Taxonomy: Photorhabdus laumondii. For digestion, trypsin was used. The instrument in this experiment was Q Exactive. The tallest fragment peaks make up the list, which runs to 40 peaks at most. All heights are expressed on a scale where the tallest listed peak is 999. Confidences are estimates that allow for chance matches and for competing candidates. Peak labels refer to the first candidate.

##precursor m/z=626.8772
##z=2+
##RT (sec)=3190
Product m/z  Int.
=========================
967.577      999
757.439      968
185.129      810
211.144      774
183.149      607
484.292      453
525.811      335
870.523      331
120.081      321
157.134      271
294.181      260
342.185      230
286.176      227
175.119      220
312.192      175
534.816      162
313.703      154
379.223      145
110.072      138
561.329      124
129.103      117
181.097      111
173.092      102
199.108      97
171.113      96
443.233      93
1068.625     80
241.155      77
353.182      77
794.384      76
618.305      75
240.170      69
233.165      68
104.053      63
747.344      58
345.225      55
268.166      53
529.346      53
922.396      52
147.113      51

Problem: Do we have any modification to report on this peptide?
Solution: None.

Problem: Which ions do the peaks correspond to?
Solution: 967.577: y9, 757.439: y7, 185.129: b2, 211.144: int(PI), 183.149: int(PI-CO), 484.292: y9^2+, 525.811: y10-H2O^2+, 870.523: y8, 157.134: a2, 294.181: int(TPI-H2O), 342.185: int(PIM), 286.176: b3, 175.119: y1, 312.192: int(TPI), 534.816: y10^2+, 313.703: y6^2+, 379.223: y7^2+, 561.329: y11-H2O^2+, 181.097: int(TP-H2O), 173.092: int(AT), 199.108: int(TP), 171.113: int(AV), 443.233: int(TPIM), 1068.625: y10, 104.053: immonium M, 345.225: y3, 268.166: b3-H2O, 529.346: y5

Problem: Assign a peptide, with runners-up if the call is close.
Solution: {"LATPIMPAIAVR": "99%"}

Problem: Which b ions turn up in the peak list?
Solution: b2 and b3.

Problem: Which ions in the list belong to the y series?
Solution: y1, y3, y5, y6, y7, y8, y9 and y10.